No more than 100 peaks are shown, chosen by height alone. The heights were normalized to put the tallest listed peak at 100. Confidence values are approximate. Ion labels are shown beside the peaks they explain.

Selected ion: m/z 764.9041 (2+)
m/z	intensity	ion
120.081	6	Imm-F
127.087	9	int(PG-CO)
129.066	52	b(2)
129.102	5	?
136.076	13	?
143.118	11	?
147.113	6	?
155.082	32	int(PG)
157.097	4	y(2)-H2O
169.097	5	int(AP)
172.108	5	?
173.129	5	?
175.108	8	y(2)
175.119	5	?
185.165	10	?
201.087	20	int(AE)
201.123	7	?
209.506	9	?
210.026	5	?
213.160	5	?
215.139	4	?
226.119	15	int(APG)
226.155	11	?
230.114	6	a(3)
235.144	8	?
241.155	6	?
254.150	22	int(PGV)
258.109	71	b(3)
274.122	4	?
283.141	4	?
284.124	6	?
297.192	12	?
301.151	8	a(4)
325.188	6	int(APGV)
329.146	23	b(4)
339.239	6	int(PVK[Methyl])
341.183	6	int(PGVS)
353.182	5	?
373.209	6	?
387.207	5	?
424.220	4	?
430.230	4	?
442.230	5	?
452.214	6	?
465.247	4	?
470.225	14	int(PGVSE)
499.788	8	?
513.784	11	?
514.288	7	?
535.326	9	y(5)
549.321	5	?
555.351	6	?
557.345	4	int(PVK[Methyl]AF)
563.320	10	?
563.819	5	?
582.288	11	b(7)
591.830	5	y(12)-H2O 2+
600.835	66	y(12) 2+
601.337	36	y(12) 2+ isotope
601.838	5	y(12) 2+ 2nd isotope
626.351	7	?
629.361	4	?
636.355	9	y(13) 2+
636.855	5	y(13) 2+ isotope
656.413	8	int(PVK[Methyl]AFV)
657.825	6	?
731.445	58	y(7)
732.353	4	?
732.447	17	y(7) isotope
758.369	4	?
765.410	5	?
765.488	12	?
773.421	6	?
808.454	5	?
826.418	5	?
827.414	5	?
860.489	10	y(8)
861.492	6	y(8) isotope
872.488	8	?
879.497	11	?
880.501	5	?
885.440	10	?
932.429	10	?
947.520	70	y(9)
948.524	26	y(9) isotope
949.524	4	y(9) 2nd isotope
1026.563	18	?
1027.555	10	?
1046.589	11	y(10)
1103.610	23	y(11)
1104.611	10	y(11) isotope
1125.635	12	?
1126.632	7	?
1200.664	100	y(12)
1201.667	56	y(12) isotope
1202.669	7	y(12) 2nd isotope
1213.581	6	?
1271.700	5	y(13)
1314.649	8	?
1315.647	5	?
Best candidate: GAEAPGVSEPVK[Methyl]AFVG
Chance of being right: 85%
Calculated mass: 1527.7933 Da
Precursor error: +0.2 ppm
Backbone bonds with an ion: 10 of 15

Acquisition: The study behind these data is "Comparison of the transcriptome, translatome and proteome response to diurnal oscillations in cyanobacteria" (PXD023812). The sample analysed here came from Synechocystis sp. PCC 6803 substr. GT-I. Recorded for this sample: strain: PCC 6803 substrain GT-I; material: cells; medium: BG-11; setting: turbidostat photobioreactor, artificial day-night light regime, 7% CO2. Digestion was done with trypsin. Mass spectrometer: Q Exactive HF. Fragmentation method: HCD.